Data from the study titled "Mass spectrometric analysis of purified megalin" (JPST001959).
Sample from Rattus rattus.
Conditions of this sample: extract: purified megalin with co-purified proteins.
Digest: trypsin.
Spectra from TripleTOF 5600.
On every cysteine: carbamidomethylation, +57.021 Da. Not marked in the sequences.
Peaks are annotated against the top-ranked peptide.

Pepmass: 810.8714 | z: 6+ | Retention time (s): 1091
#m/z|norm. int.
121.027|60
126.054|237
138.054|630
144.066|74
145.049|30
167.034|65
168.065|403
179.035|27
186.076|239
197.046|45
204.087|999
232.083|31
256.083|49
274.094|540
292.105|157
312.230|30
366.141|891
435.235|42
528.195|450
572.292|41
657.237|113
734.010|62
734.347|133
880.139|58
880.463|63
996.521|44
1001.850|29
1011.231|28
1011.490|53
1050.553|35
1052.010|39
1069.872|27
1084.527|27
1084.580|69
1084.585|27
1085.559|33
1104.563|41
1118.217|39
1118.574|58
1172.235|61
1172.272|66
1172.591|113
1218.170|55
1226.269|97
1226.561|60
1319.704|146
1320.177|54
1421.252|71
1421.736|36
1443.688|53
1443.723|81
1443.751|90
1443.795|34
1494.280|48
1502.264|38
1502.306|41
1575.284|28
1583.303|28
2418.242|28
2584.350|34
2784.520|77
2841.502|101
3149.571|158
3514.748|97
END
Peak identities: 435.235 y3, 572.292 y4, 1084.580 y8, 1443.723 y11, 312.230 b3, 138.054 ox HexNAc fragment, 144.066 ox HexNAc fragment, 168.065 ox HexNAc-2H2O, 186.076 ox HexNAc-H2O, 204.087 ox HexNAc, 274.094 ox NeuAc-H2O, 292.105 ox NeuAc, 366.141 ox HexHexNAc, 528.195 ox Hex2HexNAc, 657.237 ox HexHexNAcNeuAc, 880.139 Y1^3, 996.521 Y2+Fuc^3, 1001.850 Y3^3, 1218.170 Y0^2, 1319.704 Y1^2, 1421.252 Y2^2, 1494.280 Y2+Fuc^2, 1502.264 Y3^2, 1583.303 Y4^2, 2841.502 Y2
Possible identities:
* VVLVN[+2424.8671]TTHKPFDIHVYHPYR, good, 90%
Modified residues: an N-glycan of composition HexNAc5Hex6Fuc1NeuAc1 on N5
Calculated mass: 4859.1581 Da
Intensity explained: 70%
Observed mass: 4859.185 Da